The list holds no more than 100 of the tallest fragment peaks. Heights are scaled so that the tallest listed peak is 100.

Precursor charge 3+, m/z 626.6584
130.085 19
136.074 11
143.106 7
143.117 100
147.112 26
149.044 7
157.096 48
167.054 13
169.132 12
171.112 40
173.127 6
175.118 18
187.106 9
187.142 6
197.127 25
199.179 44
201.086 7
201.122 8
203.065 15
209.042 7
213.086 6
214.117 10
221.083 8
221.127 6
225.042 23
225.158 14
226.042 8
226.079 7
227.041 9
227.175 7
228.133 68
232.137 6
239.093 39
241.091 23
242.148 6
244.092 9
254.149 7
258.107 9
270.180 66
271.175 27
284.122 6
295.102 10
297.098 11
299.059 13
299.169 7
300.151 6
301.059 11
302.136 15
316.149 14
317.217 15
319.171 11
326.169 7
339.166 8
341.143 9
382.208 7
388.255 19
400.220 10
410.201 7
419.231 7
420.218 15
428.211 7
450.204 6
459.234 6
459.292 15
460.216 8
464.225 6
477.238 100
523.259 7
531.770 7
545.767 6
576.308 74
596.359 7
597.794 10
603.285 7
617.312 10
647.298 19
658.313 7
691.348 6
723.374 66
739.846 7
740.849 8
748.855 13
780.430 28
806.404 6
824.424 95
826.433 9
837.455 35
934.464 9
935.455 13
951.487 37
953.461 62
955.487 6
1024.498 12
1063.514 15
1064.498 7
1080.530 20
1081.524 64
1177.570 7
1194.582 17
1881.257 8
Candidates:
#1 GVLISDVNENGPSHAAGIK - 0.99
PTMs: none; Molecular formula: C80H132N24O28; Precursor error: -5.8 ppm; Bonds covered: 12 of 18; Protein match: Putative periplasmic serine endoprotease DegP-like (htrA, A0A0K2GGK4); Protein's organism: Nitrospira moscoviensis
Peak assignments: 147.11 = y(1), 317.22 = y(3), 388.26 = y(4), 459.29 = y(5), 596.36 = y(6), 780.43 = y(8), 837.46 = y(9), 419.23 = y(9)++, 951.49 = y(10), 1080.53 = y(11), 1194.58 = y(12), 597.79 = y(12)++, 157.10 = b(2), 270.18 = b(3), 130.09 = y(1)-NH3, 382.21 = y(8)-NH3++, 934.46 = y(10)-NH3, 1063.51 = y(11)-NH3, 531.77 = y(11)-H2O++, 739.85 = y(15)-NH3++, 1024.50 = b(10)-NH3, 1081.52 = b(11)-NH3, 1177.57 = b(12)-H2O, 242.15 = int(AGI), 284.12 = int(SDV-H2O), 302.14 = int(SDV), 316.15 = int(ISD), 464.23 = int(PSHAA)

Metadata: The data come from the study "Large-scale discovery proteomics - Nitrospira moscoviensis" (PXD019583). Organism(s): Nitrospira moscoviensis. Recorded for this sample: run type: fraction series; strain: M-1; genome: NZ_CP011801.1; material: cells; medium: NOB mineral salts medium with nitrite; setting: membrane bioreactor, steady state; extract: soluble protein fraction, high pH reversed-phase fractionated; fraction: high pH fraction 4. The protein sample was treated with trypsin for digestion. Spectra were acquired on Q Exactive.